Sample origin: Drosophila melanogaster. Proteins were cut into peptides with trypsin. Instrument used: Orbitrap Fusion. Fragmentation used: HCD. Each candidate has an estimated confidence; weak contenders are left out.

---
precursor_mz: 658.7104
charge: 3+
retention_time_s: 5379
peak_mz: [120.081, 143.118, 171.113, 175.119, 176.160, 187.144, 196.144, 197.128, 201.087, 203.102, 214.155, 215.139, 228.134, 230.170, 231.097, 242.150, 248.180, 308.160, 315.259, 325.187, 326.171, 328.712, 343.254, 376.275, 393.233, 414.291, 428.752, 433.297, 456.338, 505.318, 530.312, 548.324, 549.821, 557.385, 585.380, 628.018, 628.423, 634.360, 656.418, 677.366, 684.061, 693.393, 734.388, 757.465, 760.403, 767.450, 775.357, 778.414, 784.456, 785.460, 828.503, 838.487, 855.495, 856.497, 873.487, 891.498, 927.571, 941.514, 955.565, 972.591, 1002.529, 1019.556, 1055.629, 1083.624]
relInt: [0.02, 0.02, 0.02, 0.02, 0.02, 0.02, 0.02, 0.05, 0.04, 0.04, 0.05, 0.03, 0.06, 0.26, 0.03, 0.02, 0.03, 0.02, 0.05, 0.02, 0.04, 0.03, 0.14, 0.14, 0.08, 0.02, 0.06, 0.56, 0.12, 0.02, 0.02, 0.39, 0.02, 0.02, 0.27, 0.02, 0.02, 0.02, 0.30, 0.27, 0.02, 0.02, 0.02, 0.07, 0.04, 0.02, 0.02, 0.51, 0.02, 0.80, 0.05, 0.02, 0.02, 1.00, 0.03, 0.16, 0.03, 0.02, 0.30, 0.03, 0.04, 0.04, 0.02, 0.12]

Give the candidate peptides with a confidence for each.
[TMT6plex]-IIEAEAVQITEDGK[TMT6plex]
Est. probability: 0.99
Alternatives: nothing close

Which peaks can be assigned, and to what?
376.275 = y1 | 433.297 = y2 | 548.324 = y3 | 677.366 = y4 | 778.414 = y5 | 891.498 = y6 | 1019.556 = y7 | 343.254 = b1 | 456.338 = b2 | 585.380 = b3 | 656.418 = b4 | 785.460 = b5 | 856.497 = b6 | 955.565 = b7 | 1083.624 = b8 | 530.312 = y3-H2O | 760.403 = y5-H2O | 873.487 = y6-H2O | 1002.529 = y7-NH3 | 767.450 = b5-H2O | 838.487 = b6-H2O | 315.259 = a1 | 557.385 = a3 | 628.423 = a4 | 757.465 = a5 | 828.503 = a6 | 927.571 = a7 | 1055.629 = a8 | 143.118 = AV-CO internal | 171.113 = AV internal | 187.144 = IT-CO internal | 197.128 = IT-H2O internal | 201.087 = EA internal | 203.102 = TE-CO internal | 214.155 = QI-CO internal | 215.139 = IT internal | 228.134 = VQ internal | 231.097 = TE internal | 242.150 = QI internal | 230.170 = tag ion

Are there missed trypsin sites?
There are none.

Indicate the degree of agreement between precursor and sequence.
Calculated m/z 658.7102 implies an error of +0.4 ppm.

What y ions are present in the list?
y1, y2, y3, y4, y5, y6 and y7.